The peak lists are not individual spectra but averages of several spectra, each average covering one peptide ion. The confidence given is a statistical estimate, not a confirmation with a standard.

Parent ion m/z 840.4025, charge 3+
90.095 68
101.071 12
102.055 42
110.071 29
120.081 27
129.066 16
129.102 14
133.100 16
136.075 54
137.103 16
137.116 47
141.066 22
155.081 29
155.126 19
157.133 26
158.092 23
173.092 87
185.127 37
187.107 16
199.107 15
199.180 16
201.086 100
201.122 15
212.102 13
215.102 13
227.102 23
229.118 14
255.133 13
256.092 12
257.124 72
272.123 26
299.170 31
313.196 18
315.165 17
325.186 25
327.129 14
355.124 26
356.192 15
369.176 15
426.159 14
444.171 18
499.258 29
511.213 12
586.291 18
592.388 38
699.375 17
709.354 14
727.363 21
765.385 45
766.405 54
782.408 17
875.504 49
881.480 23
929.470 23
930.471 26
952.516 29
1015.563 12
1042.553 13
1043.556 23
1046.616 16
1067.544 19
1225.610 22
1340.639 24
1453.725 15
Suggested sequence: AEAGDVANAILDGTDAVM[+57.0215]LSGE[+57.0215]SAK - 20%; else AEAGDVANAILDGTD[+57.0215]AVM[+57.0215]LSGESAK - 15%; else AEAGDVANAILD[+57.0215]GTDAVM[+57.0215]LSGESAK - 10%; else AEAGDVANAILDGTDAVM[+57.0215]LSGESAK[+57.0215] - 5%
These differ only in where the modification sits.
Assignments for the leading candidate:
| m/z | ion |
|---|---|
| 201.086 | b2 |
| 173.092 | a2 |
| 102.055 | imm E |
| 272.123 | b3 |
| 444.171 | b5 |
| 201.122 | y2-NH3 |
| 426.159 | b5-H2O |
| 129.102 | y1-H2O |

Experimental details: This sample is of Escherichia coli origin. Precursors were fragmented using HCD.